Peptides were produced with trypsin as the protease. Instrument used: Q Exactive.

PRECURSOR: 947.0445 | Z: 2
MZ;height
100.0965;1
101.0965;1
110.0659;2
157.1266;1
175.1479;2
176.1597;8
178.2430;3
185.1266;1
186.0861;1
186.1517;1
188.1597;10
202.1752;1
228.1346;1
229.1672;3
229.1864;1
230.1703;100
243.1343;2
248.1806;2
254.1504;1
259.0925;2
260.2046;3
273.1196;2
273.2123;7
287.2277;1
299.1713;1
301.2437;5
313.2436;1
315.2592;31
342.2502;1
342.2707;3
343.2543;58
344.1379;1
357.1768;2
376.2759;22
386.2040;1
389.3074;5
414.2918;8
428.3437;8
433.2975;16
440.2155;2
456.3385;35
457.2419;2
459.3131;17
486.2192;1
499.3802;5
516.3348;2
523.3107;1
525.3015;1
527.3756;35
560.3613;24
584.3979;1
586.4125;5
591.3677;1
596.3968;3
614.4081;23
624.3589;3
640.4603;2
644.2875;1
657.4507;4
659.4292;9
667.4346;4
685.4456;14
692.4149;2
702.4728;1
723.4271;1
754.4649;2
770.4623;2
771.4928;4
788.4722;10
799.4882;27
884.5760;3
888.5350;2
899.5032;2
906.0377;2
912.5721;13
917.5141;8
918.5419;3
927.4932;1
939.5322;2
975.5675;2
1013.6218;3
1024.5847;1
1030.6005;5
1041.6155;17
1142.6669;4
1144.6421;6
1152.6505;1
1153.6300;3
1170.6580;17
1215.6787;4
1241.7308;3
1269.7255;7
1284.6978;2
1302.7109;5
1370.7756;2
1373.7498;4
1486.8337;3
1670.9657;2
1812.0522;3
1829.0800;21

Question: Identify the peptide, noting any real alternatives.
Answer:
1. (tmt)-LLASANLEEVTM(ox)K(tmt) 99%

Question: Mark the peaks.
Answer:
| m/z | ion |
|---|---|
| 376.2759 | y1 |
| 523.3107 | y2 |
| 624.3589 | y3 |
| 723.4271 | y4 |
| 343.2543 | b1 |
| 456.3385 | b2 |
| 527.3756 | b3 |
| 614.4081 | b4 |
| 685.4456 | b5 |
| 799.4882 | b6 |
| 912.5721 | b7 |
| 1041.6155 | b8 |
| 1170.6580 | b9 |
| 1269.7255 | b10 |
| 1370.7756 | b11 |
| 459.3131 | y2-CH4SO |
| 560.3613 | y3-CH4SO |
| 659.4292 | y4-CH4SO |
| 788.4722 | y5-CH4SO |
| 917.5141 | y6-CH4SO |
| 1030.6005 | y7-CH4SO |
| 1144.6421 | y8-CH4SO |
| 1215.6787 | y9-CH4SO |
| 1302.7109 | y10-CH4SO |
| 1373.7498 | y11-CH4SO |
| 1486.8337 | y12-CH4SO |
| 596.3968 | b4-H2O |
| 667.4346 | b5-H2O |
| 1024.5847 | b8-NH3 |
| 1152.6505 | b9-H2O |
| 1153.6300 | b9-NH3 |
| 315.2592 | a1 |
| 428.3437 | a2 |
| 499.3802 | a3 |
| 586.4125 | a4 |
| 657.4507 | a5 |
| 771.4928 | a6 |
| 884.5760 | a7 |
| 1013.6218 | a8 |
| 1142.6669 | a9 |
| 1241.7308 | a10 |
| 185.1266 | int LA |
| 186.0861 | int AN |
| 228.1346 | int NL |
| 243.1343 | int LE |
| 259.0925 | int EE |
| 273.1196 | int SAN |
| 299.1713 | int ANL |
| 357.1768 | int NLE |
| 386.2040 | int SANL |
| 486.2192 | int NLEE |
| 230.1703 | tag ion |

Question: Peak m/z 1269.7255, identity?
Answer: It is b10 at m/z 1269.7255: the first 10 residues (LLASANLEEV), charge 1+.

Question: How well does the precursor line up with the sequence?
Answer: Calc. m/z 947.0420, error +2.6 ppm.

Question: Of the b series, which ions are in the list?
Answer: b1, b2, b3, b4, b5, b6, b7, b8, b9, b10 and b11.

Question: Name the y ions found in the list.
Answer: y1, y2, y3 and y4.